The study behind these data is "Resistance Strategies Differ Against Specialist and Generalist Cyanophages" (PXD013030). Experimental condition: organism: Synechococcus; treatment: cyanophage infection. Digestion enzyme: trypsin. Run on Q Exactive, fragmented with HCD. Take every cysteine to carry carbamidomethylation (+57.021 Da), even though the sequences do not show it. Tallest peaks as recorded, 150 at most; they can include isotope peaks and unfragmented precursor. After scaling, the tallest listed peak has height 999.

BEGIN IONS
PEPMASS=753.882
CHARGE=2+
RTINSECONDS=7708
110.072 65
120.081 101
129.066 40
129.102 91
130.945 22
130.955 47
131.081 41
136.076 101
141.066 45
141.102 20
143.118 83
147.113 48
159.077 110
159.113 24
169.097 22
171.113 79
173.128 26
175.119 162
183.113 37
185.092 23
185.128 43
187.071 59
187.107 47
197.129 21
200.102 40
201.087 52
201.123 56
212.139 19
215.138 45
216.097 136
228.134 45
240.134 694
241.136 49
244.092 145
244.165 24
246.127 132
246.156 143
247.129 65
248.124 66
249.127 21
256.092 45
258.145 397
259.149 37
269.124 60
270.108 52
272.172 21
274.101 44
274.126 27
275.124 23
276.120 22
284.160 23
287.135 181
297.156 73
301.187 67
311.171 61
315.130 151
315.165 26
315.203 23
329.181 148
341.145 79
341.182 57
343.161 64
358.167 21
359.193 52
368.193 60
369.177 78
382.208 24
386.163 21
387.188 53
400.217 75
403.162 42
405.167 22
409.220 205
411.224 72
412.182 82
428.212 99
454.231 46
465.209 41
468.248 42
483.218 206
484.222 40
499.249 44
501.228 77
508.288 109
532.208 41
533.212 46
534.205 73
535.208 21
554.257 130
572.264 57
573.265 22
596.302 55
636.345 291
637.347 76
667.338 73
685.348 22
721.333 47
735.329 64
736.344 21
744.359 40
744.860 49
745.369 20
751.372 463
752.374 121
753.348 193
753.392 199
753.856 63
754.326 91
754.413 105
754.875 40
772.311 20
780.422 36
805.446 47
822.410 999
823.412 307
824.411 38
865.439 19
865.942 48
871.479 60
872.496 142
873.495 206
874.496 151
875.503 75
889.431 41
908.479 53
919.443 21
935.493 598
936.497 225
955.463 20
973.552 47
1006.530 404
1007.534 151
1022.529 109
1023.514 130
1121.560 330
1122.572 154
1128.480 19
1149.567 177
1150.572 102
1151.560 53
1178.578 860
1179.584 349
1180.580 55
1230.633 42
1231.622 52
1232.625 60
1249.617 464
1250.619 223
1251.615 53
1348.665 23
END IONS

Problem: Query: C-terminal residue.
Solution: Residue: arginine (R).

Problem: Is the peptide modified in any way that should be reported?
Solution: No reportable modification.

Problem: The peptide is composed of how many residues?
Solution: It contains 15 residues.

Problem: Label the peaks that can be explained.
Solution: 822.410 is y7, 1178.578 is y11, 240.134 is b3-H2O, 935.493 is y8, 1249.617 is y12, 751.372 is y6, 1006.530 is y9, 258.145 is b3, 1179.584 is y11 isotope, 1121.560 is y10, 823.412 is y7 isotope, 636.345 is y5, 936.497 is y8 isotope, 1250.619 is y12 isotope, 483.218 is b6-H2O, 409.220 is y3, 175.119 is y1, 1122.572 is y10 isotope, 315.130 is internal ADQ, 1007.534 is y9 isotope, 329.181 is b4, 244.092 is internal DQ, 246.156 is y2, 216.097 is internal DQ-CO, 554.257 is b7-H2O, 752.374 is y6 isotope, 159.077 is b2, 508.288 is y4, 136.076 is imm(Y), 428.212 is internal LADQ, 143.118 is internal VA-CO, 171.113 is internal VA, 501.228 is b6, 637.347 is y5 isotope, 667.338 is b8-H2O, 301.187 is a4, 343.161 is internal DQV, 311.171 is b4-H2O, 368.193 is b5-H2O, 187.071 is internal DA, 572.264 is b7, 1180.580 is y11 2nd isotope, 1251.615 is y12 2nd isotope, 241.136 is b3-H2O isotope, 187.107 is internal SV, 141.066 is b2-H2O, 228.134 is internal QV, 185.128 is internal AL, 468.248 is y8++, 131.081 is a2, 484.222 is b6-H2O isotope, 129.066 is internal AG, 824.411 is y7 2nd isotope, 259.149 is b3 isotope, 315.165 is internal SVAG, 159.113 is internal SV-CO, 685.348 is b8, 169.097 is internal SV-H2O, 573.265 is b7 isotope

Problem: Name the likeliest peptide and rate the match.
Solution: ASVAGDALADQVYAR (0.99)

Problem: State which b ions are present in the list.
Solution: b2, b3, b4, b6, b7 and b8.

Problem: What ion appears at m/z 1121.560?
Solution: m/z 1121.560 is y10: the last 10 residues (DALADQVYAR), charge 1+.

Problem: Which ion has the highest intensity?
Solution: The ion y7 accounts for m/z 822.410: the last 7 residues (ADQVYAR), charge 1+.

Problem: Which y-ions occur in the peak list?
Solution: y1, y2, y3, y4, y5, y6, y7, y8, y9, y10, y11 and y12.